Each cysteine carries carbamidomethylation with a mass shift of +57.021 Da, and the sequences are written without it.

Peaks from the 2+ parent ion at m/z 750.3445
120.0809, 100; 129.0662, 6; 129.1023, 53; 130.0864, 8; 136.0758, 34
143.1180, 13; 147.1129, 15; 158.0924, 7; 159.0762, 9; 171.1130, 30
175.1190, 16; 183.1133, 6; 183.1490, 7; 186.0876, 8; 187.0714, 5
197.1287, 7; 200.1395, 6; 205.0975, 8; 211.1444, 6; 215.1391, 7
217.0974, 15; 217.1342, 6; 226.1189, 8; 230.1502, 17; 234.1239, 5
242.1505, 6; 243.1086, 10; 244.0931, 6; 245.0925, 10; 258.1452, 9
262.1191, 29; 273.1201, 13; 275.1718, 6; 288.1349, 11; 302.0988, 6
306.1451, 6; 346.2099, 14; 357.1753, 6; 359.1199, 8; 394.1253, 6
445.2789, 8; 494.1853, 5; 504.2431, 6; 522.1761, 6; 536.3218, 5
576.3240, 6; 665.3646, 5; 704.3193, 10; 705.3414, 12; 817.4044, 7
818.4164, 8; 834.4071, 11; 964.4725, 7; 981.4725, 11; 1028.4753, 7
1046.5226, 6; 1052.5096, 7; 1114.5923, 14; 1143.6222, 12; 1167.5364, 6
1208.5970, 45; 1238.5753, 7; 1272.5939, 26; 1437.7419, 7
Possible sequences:
#1 FNADAFEEMVAQK, 0.99
Elemental formula: C66H98N16O22S | Calculated mass: 1498.6762 Da | Error: -1.2 ppm | Intensity explained: 39% | Bonds covered: 10 of 12 | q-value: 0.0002 | From protein: Large ribosomal subunit protein uL16 (RPL10, Q08200) | Measured neutral mass: 1498.674 Da | Residues whose order the peaks leave open: F1-N2
Peak assignments: F immonium (120.0809), y1-H2O+ (129.1023), b2+ (262.1191), y1+ (147.1129), y3+ (346.2099), y7+ (834.4071), y8+ (981.4725), b2-NH3+ (245.0925), y2-NH3+ (258.1452), y1-NH3+ (130.0864), y4+ (445.2789), y9+ (1052.5096), y11+ (1238.5753), y10+ (1167.5364), y2+ (275.1718), y5+ (576.3240), a2+ (234.1239)

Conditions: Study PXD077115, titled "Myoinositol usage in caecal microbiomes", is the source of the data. Sample source (organism): Gallus gallus. Sample conditions: material: enrichment culture cell pellet from caecal digesta; treatment: 13C-labelled myo-inositol, 1 mM; dose: 1 mM; time: 8 hour incubation; medium: anaerobic minimal medium, 39 °C. enzyme=trypsin. Run on Q Exactive HF, fragmented with HCD.